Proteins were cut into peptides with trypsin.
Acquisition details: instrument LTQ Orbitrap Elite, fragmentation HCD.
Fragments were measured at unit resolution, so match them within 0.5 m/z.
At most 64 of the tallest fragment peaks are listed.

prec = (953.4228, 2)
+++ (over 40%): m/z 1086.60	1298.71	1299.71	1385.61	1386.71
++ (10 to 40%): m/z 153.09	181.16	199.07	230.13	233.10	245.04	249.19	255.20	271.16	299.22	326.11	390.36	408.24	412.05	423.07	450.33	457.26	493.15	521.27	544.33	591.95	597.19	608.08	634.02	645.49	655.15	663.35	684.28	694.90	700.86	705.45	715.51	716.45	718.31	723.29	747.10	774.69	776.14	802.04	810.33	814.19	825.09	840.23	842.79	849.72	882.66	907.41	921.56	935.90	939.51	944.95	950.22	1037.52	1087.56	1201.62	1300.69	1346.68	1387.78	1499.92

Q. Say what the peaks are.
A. y4 (450.33) | y5 +F (597.19) | y6 +S (684.28) | y8 +PT (882.66) | y9 +G (939.51) | y10 +F (1086.60) | y11 +D (1201.62) | y12 +P (1298.71) | y13 +S (1385.61) | b2 +M[Oxidation]P (245.04) | b3 +Y (408.24) | b4 +I (521.27) | b5 +S (608.08) | b6 +P (705.45) | b3-18 (390.36) | a4 (493.15) | y10 isotope (1087.56) | y12 isotope (1299.71) | y13 isotope (1386.71)

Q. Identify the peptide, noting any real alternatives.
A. M[Oxidation]PYISPDFGPTSFGMDK (high)